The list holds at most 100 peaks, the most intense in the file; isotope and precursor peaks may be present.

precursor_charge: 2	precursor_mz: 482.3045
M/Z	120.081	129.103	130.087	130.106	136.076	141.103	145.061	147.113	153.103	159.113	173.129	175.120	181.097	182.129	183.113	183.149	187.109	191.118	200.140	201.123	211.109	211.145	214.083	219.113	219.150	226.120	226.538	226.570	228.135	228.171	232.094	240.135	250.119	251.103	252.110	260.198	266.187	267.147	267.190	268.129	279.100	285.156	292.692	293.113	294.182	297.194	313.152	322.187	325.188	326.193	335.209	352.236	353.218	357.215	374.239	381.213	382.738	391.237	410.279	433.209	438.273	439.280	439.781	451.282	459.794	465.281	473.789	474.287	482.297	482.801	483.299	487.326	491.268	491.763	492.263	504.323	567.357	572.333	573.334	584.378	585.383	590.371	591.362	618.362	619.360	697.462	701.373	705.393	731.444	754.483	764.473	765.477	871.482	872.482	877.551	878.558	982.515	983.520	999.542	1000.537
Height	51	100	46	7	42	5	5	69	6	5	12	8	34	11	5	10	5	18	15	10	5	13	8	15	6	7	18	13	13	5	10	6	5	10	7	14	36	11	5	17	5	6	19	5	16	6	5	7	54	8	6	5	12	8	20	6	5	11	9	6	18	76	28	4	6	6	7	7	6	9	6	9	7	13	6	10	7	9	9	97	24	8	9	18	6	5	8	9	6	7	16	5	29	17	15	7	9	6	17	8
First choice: KAFLLPFK, probability 0.98
Formula: C50H78N10O9; Theoretical neutral mass: 962.5953 Da; Explained intensity: 26%; Bonds covered: 5 of 7; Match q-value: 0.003; Source protein: CRISPR system Cms protein Csm4 (Ferpe_1551, H9UDM5); Observed mass: 962.594 Da; Specificity: one end was not made by the enzyme
Annotated peaks: 147.113 = y1, 294.182 = y2, 391.237 = y3, 504.323 = y4, 764.473 = y6, 382.738 = y6++, 200.140 = b2, 129.103 = y1-H2O, 130.087 = y1-NH3, 182.129 = b2-H2O, 183.113 = b2-NH3, 473.789 = p-NH3++, 120.081 = imm. F, 130.106 = y1-H2O isotope, 474.287 = p-NH3++ isotope, 765.477 = y6 isotope

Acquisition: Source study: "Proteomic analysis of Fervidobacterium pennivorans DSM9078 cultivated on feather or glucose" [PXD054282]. The material is from Fervidobacterium pennivorans DSM 9078. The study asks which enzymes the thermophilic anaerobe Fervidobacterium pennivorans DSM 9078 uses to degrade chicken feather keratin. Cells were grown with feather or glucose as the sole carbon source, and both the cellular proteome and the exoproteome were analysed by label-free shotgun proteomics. Recorded for this sample: strain: DSM 9078; genome: CP003260. Cleaved with trypsin. Spectrometer: Orbitrap Exploris 480.